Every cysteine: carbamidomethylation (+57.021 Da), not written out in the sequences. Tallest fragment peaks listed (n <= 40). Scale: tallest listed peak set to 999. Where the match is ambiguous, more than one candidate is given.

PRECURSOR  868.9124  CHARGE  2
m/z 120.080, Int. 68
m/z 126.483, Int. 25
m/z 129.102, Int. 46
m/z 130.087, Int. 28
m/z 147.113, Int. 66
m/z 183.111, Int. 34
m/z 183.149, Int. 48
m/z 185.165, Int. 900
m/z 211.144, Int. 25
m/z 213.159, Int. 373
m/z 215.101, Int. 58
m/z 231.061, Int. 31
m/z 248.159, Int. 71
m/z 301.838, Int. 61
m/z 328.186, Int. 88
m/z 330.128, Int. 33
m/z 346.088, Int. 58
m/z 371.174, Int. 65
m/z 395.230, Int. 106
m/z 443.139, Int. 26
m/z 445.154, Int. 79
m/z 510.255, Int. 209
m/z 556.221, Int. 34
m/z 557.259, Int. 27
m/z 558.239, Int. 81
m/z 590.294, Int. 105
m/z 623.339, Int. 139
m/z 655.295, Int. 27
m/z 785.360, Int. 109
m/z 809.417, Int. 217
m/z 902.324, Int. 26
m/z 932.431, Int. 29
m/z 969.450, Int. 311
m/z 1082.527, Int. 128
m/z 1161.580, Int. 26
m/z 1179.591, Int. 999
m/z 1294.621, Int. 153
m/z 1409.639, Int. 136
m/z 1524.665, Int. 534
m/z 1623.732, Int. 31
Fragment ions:
F immonium: 120.080
y1-H2O: 129.102
y1-NH3: 130.087
y1: 147.113
internal PL-CO: 183.149
a2: 185.165
internal PL: 211.144
b2: 213.159
internal VD: 215.101
internal DD: 231.061
y2: 248.159
b3: 328.186
internal VDD: 330.128
internal DDD: 346.088
internal PLC: 371.174
y3: 395.230
internal DDDP: 443.139
internal VDDD: 445.154
y4: 510.255
b5: 558.239
y9++: 590.294
y5: 623.339
b6: 655.295
internal PLCWLD: 785.360
y6: 809.417
y7: 969.450
y8: 1082.527
y9-H2O: 1161.580
y9: 1179.591
y10: 1294.621
y11: 1409.639
y12: 1524.665
y13: 1623.732
Potential peptides:
  IVDDDPLCWLDFTK - 99%
Calculated monoisotopic mass: 1735.8127 Da
Precursor error: -1.4 ppm
Share of listed intensity explained: 96%
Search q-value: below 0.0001
Protein match: Catabolite repression protein creC (SMACR_06134, A0A8S8ZIB5)
Location: 571-584
Species: Sordaria macrospora
Observed mass: 1735.810 Da

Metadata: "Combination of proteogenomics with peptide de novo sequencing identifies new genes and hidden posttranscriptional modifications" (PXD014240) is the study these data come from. The biological source of the sample is Sordaria macrospora. Sample details: strain: R19027 (wild type); genotype: wild type; genome: PRJNA391581; material: mycelium; time: 7 days; medium: BMM liquid medium; method: trypsin digestion, pH 8. Protein digestion was performed with trypsin.